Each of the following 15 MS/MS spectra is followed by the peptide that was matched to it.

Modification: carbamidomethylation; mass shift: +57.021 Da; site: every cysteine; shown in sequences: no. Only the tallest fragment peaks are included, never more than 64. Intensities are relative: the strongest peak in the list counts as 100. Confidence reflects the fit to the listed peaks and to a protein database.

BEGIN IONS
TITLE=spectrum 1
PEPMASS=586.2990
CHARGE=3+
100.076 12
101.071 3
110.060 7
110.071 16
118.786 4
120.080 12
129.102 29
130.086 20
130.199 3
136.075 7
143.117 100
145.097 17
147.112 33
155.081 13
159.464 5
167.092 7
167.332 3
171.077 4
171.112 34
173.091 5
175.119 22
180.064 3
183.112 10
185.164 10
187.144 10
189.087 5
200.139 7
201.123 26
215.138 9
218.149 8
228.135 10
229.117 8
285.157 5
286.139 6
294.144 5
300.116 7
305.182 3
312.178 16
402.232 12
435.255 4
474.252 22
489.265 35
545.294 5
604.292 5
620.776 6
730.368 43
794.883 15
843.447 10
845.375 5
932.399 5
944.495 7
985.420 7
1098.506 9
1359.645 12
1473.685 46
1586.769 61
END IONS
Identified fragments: y1 (147.112); y2 (218.149); y3 (305.182); y4 (402.232); y5 (489.265); y6 (604.292); y12 (1359.645); y13 (1473.685); y14 (1586.769); b2 (171.112); y1-H2O (129.102); y1-NH3 (130.086); y2-H2O (200.139); y2-NH3 (201.123); a2 (143.117); internal LN (228.135); internal LD (229.117); internal DSP (300.116)
Best hit: AVLNNERENLDSPSAK (prob. 99%)
Mods: none | Chemical formula: C72H121N23O28 | Intensity explained: 56% | Bonds covered: 9 of 15 | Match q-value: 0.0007 | Source protein: DNA-directed RNA polymerase subunit (DASC09_052230, A0AAV5QST7)

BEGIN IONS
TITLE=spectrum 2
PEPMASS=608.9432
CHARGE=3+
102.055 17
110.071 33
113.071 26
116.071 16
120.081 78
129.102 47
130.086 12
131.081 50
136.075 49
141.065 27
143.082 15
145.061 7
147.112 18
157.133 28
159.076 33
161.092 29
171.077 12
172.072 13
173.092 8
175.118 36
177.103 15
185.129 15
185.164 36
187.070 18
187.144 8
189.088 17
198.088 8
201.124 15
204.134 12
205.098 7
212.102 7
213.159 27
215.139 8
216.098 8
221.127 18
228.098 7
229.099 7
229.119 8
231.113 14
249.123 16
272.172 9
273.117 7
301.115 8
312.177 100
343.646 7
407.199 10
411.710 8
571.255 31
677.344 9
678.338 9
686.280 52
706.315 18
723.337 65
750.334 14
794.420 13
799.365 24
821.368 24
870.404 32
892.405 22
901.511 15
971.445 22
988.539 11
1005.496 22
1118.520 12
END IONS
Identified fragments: y1 (175.118); y2 (312.177); y5 (571.255); y6 (686.280); y6++ (343.646); y7 (799.365); y8 (870.404); y9 (971.445); y10 (1118.520); b2 (159.076); b3 (216.098); b4 (273.117); y3-H2O++ (205.098); b2-H2O (141.065); b3-H2O (198.088); a2 (131.081); internal SG (145.061); internal AI-CO (157.133); internal GGG (172.072); internal TA (173.092); internal AI (185.129); internal GE (187.070); internal ID-CO (201.124); internal FT-CO (221.127); internal ID (229.119); internal FT-H2O (231.113); internal FT (249.123); internal GGGE (301.115); imm(E) (102.055); imm(H) (110.071); imm(F) (120.081)
Best hit: GTGGGEFTFTAIDSGDHR (prob. 99%)
Mods: none | Chemical formula: C77H113N23O29 | Intensity explained: 55% | Bonds covered: 11 of 17 | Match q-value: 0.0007 | Source protein: Erp1 protein (DASC09_023950, A0AAV5QKN2)

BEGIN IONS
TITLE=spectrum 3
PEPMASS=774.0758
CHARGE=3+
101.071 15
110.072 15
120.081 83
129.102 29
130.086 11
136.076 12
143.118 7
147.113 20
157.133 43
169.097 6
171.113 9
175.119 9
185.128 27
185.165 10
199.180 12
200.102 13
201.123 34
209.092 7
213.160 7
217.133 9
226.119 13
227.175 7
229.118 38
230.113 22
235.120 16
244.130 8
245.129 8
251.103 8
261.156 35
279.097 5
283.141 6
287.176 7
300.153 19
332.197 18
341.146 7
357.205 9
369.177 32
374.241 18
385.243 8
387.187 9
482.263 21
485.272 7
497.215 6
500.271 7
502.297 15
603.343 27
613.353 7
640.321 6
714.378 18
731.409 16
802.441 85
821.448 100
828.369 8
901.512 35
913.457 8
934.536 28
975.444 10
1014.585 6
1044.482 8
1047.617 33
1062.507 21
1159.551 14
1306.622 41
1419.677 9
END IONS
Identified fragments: y1 (147.113); y2 (261.156); y3 (374.241); y4 (502.297); y5 (603.343); y6 (731.409); y7 (802.441); y8 (901.512); y9 (1014.585); b2 (185.128); b3 (332.197); b9 (1062.507); b10 (1159.551); b11 (1306.622); y1-H2O (129.102); y1-NH3 (130.086); y2-NH3 (244.130); y4-NH3 (485.272); y6-NH3 (714.378); y6-H2O++ (357.205); b9-H2O (1044.482); a2 (157.133); internal VA-CO (143.118); internal VA (171.113); internal LV-CO (185.165); internal AQ (200.102); internal LV (213.160); internal FP-CO (217.133); internal QT (230.113); internal PH (235.120); internal FP (245.129); internal PHFD (497.215); imm(Q) (101.071); imm(H) (110.072); imm(F) (120.081)
Best hit: ALFFPHFDSPFLVAQTQLNK (prob. 99%)
Mods: none | Chemical formula: C112H162N26O28 | Intensity explained: 60% | Bonds covered: 13 of 19 | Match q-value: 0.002

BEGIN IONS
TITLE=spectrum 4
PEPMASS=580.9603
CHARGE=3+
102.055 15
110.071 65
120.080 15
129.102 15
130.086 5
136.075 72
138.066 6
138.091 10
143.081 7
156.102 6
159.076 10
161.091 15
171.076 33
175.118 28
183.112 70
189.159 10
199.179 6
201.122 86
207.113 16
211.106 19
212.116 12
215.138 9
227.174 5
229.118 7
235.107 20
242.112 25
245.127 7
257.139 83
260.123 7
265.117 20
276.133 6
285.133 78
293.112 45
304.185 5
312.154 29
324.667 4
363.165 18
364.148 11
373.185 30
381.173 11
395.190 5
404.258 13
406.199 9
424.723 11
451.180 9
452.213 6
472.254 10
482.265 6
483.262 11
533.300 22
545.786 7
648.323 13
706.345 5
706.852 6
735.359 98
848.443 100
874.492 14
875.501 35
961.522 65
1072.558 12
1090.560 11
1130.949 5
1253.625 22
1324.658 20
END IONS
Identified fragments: y1 (175.118); y3 (404.258); y4 (533.300); y5 (648.323); y5++ (324.667); y6 (735.359); y7 (848.443); y7++ (424.723); a1 (102.055); a2 (215.138); internal TSA-H2O (242.112); internal TSA (260.123); internal AYE (364.148); internal SAYE (451.180); imm(Y) (136.075)
Best hit: EITSAYEVLSDETKR (prob. 90%)
Mods: none | Chemical formula: C74H121N19O29 | Intensity explained: 30% | Bonds covered: 6 of 14 | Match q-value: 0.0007 | Source protein: Type I co-chaperone YDJ1 (DASC09_007880, A0AAV5QH13)

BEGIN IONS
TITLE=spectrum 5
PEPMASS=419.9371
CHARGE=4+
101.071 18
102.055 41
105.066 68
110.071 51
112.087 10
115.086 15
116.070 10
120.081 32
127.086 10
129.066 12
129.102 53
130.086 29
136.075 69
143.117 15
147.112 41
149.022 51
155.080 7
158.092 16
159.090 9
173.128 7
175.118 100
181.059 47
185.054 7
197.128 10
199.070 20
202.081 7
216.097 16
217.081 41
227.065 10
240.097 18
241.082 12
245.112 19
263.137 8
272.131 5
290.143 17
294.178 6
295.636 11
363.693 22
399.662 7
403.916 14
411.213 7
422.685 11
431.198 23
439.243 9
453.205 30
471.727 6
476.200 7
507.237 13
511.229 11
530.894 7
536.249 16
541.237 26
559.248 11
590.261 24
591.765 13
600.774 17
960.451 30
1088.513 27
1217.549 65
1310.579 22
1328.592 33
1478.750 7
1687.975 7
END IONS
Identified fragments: y1 (175.118); y2 (290.143); y3 (453.205); y4 (590.261); y4++ (295.636); y6++ (431.198); y7 (960.451); y8 (1088.513); y9 (1217.549); b2 (216.097); y1-NH3 (158.092); y2-H2O (272.131); y6-NH3++ (422.685); y7-H2O++ (471.727); y8-NH3++ (536.249); y9-NH3++ (600.774); y10-H2O (1328.592); b2-NH3 (199.070); imm(Q) (101.071); imm(E) (102.055); imm(H) (110.071); imm(R-NH3) (112.087); imm(Y) (136.075)
Best hit: SQDEEQVRDHYDR (prob. 99%)
Mods: none | Chemical formula: C67H101N23O28 | Intensity explained: 48% | Bonds covered: 9 of 12 | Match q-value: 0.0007 | Source protein: sphingolipid C(9)-methyltransferase (DASC09_027870, A0AAV5QLG9)

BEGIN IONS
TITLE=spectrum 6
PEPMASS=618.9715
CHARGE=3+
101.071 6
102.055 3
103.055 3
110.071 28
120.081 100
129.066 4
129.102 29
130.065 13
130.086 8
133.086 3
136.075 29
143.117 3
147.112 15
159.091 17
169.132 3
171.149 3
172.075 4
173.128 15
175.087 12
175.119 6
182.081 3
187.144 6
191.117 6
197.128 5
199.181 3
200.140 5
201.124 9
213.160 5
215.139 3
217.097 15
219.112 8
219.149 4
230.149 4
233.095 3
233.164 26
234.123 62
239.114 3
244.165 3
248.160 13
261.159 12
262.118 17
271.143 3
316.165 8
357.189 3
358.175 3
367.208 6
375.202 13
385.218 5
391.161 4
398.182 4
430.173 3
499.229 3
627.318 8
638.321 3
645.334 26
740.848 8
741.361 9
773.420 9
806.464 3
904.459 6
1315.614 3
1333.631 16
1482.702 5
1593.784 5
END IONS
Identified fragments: y1 (147.112); y2 (248.160); y3 (385.218); y5 (645.334); y11 (1333.631); y12++ (740.848); y13 (1593.784); b2 (262.118); b3 (375.202); y1-H2O (129.102); y1-NH3 (130.086); y2-H2O (230.149); y3-H2O (367.208); y5-H2O (627.318); y11-H2O (1315.614); b3-H2O (357.189); b3-NH3 (358.175); a2 (234.123); internal AG-CO (101.071); internal AG (129.066); internal FA-CO (191.117); internal FA (219.112); internal FL-CO (233.164); internal HT (239.114); internal FL (261.159); internal FAGD (391.161); internal PYH (398.182); internal AGDW (430.173); internal PYHT (499.229); imm(H) (110.071); imm(F) (120.081); imm(Y) (136.075); imm(W) (159.091)
Best hit: NFLFAGDWMKPYHTK (prob. 99%)
Mods: none | Chemical formula: C89H123N21O21S | Intensity explained: 74% | Bonds covered: 7 of 14 | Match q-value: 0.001 | Source protein: Carboxypeptidase (DASC09_019470, A0AAV5QJ30)

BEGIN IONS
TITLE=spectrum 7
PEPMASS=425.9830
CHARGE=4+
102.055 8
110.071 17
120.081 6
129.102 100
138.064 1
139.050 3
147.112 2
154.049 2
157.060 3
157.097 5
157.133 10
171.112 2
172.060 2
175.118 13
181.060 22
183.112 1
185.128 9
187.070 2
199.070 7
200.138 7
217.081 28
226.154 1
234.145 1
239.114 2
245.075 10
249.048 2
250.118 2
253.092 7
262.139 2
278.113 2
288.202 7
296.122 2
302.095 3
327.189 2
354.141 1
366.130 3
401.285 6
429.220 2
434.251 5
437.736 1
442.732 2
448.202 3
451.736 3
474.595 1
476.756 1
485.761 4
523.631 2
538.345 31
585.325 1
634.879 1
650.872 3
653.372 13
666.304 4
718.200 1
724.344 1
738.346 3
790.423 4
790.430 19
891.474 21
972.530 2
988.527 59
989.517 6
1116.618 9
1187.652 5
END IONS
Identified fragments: y1 (175.118); y2 (288.202); y3 (401.285); y4 (538.345); y5 (653.372); y5++ (327.189); y6 (790.430); y7 (891.474); y8 (988.527); y9 (1116.618); y10 (1187.652); y11++ (650.872); y11+++ (434.251); b2 (245.075); b3 (302.095); y7-NH3++ (437.736); y8-H2O++ (485.761); y10-H2O++ (585.325); a2 (217.081); internal GV-CO (129.102); internal GV (157.097); internal LA-CO (157.133); internal LA (185.128); internal EG (187.070); internal AK (200.138); internal KP (226.154); internal TH (239.114); internal HD (253.092); internal THD (354.141); imm(E) (102.055); imm(H) (110.071)
Best hit: DEGVLAKPTHDHIIR (prob. 99%)
Mods: none | Chemical formula: C74H121N23O23 | Intensity explained: 80% | Bonds covered: 13 of 14 | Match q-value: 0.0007 | Source protein: Ornithine aminotransferase (DASC09_019330, A0AAV5QID6)

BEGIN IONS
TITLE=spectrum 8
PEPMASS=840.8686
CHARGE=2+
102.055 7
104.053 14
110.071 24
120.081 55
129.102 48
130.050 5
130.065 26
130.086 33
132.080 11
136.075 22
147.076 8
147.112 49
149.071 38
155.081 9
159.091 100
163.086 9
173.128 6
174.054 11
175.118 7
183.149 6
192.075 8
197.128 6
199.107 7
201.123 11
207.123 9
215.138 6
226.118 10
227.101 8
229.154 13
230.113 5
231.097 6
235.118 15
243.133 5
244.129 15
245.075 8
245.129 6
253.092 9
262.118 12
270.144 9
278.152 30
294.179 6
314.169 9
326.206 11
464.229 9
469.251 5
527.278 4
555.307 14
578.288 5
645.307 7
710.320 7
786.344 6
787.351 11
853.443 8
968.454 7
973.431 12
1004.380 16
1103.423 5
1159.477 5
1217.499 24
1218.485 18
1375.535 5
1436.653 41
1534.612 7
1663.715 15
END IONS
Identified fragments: y1 (147.112); y2 (278.152); y3 (464.229); y11 (1436.653); b2 (245.075); b8 (1004.380); b10 (1217.499); b12 (1534.612); y1-H2O (129.102); y1-NH3 (130.086); y11-NH3++ (710.320); a1 (102.055); internal PE-CO (199.107); internal PE (227.101); imm(M) (104.053); imm(F) (120.081); imm(W) (159.091)
Best hit: EDFPERDDVNWMK (prob. 99%)
Mods: none | Chemical formula: C73H105N19O25S | Intensity explained: 49% | Bonds covered: 5 of 12 | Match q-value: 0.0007 | Source protein: Succinate dehydrogenase [ubiquinone] flavoprotein subunit, mitochondrial (DASC09_063460, A0AAV5QX09)

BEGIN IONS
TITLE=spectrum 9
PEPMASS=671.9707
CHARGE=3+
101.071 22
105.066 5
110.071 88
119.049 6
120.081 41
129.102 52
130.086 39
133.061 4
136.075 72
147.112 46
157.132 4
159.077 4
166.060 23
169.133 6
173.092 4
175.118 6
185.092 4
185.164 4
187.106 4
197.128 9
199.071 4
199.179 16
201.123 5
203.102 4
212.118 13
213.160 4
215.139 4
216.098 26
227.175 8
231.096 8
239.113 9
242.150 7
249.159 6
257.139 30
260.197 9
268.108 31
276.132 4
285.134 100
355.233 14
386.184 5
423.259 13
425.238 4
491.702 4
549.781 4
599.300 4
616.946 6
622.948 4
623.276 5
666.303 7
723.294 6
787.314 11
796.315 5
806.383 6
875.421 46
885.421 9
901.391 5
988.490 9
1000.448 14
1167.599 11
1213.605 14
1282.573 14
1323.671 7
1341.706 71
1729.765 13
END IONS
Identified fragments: y1 (147.112); y2 (260.197); y3 (423.259); y7 (885.421); y8 (1000.448); y14 (1729.765); y15+++ (622.948); b2 (285.134); b3 (386.184); b13++ (796.315); y1-H2O (129.102); y1-NH3 (130.086); b13-H2O++ (787.314); a2 (257.139); p-NH3+++ (666.303); internal TE-CO (203.102); internal QS (216.098); internal TE (231.096); internal HT (239.113); internal FQ (276.132); imm(Q) (101.071); imm(H) (110.071); imm(F) (120.081); imm(Y) (136.075)
Best hit: FHTEFQSHDAEFDYLK (prob. 90%)
Mods: none | Chemical formula: C93H124N22O29 | Intensity explained: 60% | Bonds covered: 8 of 15 | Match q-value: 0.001 | Source protein: Protein phosphatase PP2A regulatory subunit B (DASC09_053790, A0AAV5QU64)

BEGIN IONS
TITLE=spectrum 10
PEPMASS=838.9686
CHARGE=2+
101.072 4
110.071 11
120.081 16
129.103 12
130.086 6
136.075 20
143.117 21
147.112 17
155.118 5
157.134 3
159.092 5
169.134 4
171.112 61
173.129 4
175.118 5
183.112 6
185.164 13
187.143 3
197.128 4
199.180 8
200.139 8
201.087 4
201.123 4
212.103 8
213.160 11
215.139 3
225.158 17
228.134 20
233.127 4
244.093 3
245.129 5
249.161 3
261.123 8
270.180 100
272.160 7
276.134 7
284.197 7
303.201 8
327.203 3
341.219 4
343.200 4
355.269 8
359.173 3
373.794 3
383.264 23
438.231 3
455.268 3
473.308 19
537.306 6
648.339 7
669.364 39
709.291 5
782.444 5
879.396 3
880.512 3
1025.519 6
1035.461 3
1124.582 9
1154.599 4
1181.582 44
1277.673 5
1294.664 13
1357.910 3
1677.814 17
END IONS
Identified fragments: y1 (147.112); y3 (303.201); y5 (473.308); y9 (880.512); y11 (1124.582); y12 (1181.582); y13 (1294.664); b2 (171.112); b3 (270.180); b4 (383.264); y1-H2O (129.103); y1-NH3 (130.086); a2 (143.117); a4 (355.269); internal VI-CO (185.164); internal VI (213.160); internal GLG (228.134); internal EN (244.093); internal IIG (284.197); internal VGLG (327.203); imm(H) (110.071)
Best hit: AVVIIGDENGHVGLGVK (prob. 99%)
Mods: none | Chemical formula: C74H125N21O23 | Intensity explained: 59% | Bonds covered: 9 of 16 | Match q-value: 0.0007 | Source protein: Small ribosomal subunit protein uS5 (DASC09_004760, A0AAV5QEY5)

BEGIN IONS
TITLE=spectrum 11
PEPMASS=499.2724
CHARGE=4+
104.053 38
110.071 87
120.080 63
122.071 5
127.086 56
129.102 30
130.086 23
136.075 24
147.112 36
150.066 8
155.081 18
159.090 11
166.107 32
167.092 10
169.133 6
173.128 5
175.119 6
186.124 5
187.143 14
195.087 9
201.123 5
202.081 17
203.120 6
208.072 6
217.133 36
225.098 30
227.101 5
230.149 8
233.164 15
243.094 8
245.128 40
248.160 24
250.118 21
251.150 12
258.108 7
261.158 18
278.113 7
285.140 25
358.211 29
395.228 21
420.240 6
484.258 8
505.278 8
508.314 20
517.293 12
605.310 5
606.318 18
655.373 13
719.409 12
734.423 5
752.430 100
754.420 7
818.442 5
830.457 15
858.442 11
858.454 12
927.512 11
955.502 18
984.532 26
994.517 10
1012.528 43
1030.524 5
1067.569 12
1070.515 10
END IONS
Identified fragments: y1 (147.112); y2 (248.160); y3 (395.228); y4 (508.314); y5 (655.373); y6 (752.430); b2 (155.081); b8 (818.442); b10 (1012.528); y1-H2O (129.102); y1-NH3 (130.086); y2-H2O (230.149); y6-H2O (734.423); b9-NH3 (858.442); b10-H2O (994.517); a2 (127.086); a10 (984.532); internal GH-CO (167.092); internal GH (195.087); internal SN (202.081); internal PF-CO (217.133); internal FL-CO (233.164); internal PF (245.128); internal LH (251.150); internal FL (261.158); internal PFL (358.211); internal PFLF (505.278); imm(M) (104.053); imm(H) (110.071); imm(F) (120.080)
Best hit: GPSNVLHLGHMVPFLFTK (prob. 99%)
Mods: none | Chemical formula: C94H144N24O22S | Intensity explained: 68% | Bonds covered: 9 of 17 | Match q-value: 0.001 | Source protein: Tryptophan--tRNA ligase, cytoplasmic (DASC09_013110, A0AAV5QH38)

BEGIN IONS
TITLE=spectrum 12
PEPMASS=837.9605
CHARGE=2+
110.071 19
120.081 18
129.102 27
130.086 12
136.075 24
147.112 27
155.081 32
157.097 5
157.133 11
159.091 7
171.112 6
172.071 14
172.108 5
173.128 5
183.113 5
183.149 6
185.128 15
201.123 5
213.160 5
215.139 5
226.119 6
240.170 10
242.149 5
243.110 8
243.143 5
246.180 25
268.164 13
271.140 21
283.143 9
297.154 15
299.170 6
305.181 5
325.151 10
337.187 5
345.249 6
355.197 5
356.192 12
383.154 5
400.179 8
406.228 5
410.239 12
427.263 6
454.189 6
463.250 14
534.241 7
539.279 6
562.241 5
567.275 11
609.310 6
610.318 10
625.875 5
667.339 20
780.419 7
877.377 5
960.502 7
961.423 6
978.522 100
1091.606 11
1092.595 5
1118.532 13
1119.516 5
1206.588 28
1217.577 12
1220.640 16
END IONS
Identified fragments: y1 (147.112); y2 (246.180); y3 (345.249); y12++ (625.875); b5 (562.241); b8 (877.377); b11 (1118.532); b12 (1217.577); b12++ (609.310); y1-H2O (129.102); y1-NH3 (130.086); a2 (283.143); a5 (534.241); internal LAG (242.149); imm(H) (110.071); imm(F) (120.081); imm(Y) (136.075)
Best hit: YFGGHSDLLAGVLVVK (prob. 99%)
Mods: none | Chemical formula: C79H123N19O21 | Intensity explained: 30% | Bonds covered: 8 of 15 | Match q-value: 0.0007 | Source protein: Cystathionine beta-lyase (DASC09_046910, A0AAV5QS07)

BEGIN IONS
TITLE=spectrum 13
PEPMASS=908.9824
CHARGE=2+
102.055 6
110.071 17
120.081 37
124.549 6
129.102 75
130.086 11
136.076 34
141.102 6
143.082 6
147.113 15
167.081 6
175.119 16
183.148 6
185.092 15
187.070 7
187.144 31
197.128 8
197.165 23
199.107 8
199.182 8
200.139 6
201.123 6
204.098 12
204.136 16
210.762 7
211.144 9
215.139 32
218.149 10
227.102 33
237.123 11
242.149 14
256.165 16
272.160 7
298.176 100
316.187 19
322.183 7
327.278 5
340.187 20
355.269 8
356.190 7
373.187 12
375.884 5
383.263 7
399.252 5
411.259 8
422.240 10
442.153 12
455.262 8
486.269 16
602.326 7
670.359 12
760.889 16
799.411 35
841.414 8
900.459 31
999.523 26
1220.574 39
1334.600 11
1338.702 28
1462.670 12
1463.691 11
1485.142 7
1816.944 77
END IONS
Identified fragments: y1 (175.119); y6 (799.411); y7 (900.459); y8 (999.523); y11 (1338.702); b2 (215.139); b3 (316.187); b2-H2O (197.128); b3-H2O (298.176); a2 (187.144); p (1816.944); internal IVTP (411.259); imm(E) (102.055); imm(H) (110.071); imm(Y) (136.076)
Best hit: TLTYPEIVTPYNIHR (prob. 99%)
Mods: none | Chemical formula: C84H129N21O24 | Intensity explained: 43% | Bonds covered: 7 of 14 | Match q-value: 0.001

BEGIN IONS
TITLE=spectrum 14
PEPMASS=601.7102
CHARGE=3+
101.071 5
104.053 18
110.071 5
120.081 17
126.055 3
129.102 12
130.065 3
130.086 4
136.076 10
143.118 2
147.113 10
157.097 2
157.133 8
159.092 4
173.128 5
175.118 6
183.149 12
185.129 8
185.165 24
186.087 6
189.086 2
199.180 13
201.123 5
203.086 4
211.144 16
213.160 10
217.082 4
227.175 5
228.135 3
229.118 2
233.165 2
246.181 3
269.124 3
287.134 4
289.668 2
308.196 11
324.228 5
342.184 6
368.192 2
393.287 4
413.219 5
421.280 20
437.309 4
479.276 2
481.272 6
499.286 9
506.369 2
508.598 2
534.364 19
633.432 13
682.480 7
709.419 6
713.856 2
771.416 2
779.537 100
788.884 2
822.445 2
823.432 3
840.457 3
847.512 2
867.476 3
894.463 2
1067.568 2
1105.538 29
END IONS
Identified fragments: y1 (147.113); y2 (246.181); y6 (682.480); y7 (779.537); b2 (213.160); b5 (499.286); b7 (709.419); b8 (840.457); y1-H2O (129.102); y1-NH3 (130.086); b5-H2O (481.272); b8-H2O (822.445); b8-NH3 (823.432); b9-NH3 (894.463); a2 (185.165); internal NAT-H2O (269.124); internal NAT (287.134); internal IPP (308.196); internal PLI (324.228); internal PIM (342.184); internal PIMA (413.219); internal IPPL (421.280); internal PLIL (437.309); internal PPLIL (534.364); internal PPLILV (633.432); imm(M) (104.053)
Best hit: VINATPIMAIPPLILVK (prob. 99%)
Mods: none | Chemical formula: C86H151N19O20S | Intensity explained: 59% | Bonds covered: 8 of 16 | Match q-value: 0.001 | Source protein: Sidoreflexin (DASC09_029060, A0AAV5QLY2)

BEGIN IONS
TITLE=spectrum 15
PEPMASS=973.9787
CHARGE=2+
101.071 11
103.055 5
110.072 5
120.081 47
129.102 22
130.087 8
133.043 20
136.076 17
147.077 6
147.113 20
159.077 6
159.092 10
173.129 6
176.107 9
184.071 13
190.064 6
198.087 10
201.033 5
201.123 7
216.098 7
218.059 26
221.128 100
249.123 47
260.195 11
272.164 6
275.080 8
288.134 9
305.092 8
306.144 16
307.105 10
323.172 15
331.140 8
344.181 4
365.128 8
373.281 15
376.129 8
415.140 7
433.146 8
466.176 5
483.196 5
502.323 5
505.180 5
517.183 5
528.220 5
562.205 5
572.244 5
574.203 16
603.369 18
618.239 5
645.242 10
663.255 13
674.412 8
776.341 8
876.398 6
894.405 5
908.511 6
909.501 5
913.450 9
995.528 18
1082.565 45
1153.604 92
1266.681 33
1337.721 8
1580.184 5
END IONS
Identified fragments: y1 (147.113); y2 (260.195); y3 (373.281); y4 (502.323); y5 (603.369); y6 (674.412); y8 (908.511); y9 (995.528); y10 (1082.565); y11 (1153.604); y12 (1266.681); y13 (1337.721); b2 (249.123); b3 (306.144); b4 (466.176); y1-H2O (129.102); y1-NH3 (130.087); b3-H2O (288.134); b5-H2O (505.180); b7-H2O (663.255); b8-H2O (776.341); a2 (221.128); internal SA (159.077); internal GC-CO (190.064); internal GSA-H2O (198.087); internal GSA (216.098); internal GC (218.059); internal GCG (275.080); internal CGS (305.092); internal TEL (344.181); internal FGC (365.128); internal CGSA (376.129); imm(F) (120.081); imm(C(cam)) (133.043)
Best hit: TFGCGSAIASSSFATELLK (prob. 99%)
Mods: only the fixed ones | Chemical formula: C85H135N21O29S | Intensity explained: 74% | Bonds covered: 15 of 18 | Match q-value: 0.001 | Source protein: Iron-sulfur cluster assembly protein (DASC09_026050, A0AAV5QL73)

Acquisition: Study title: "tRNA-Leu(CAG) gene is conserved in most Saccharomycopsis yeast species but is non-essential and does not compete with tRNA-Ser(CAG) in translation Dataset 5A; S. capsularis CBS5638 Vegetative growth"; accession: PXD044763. Species: Saccharomycopsis capsularis. The digest was prepared with trypsin. Instrument = Q Exactive. Charge deconvolution was applied to those fragments whose charge was readable.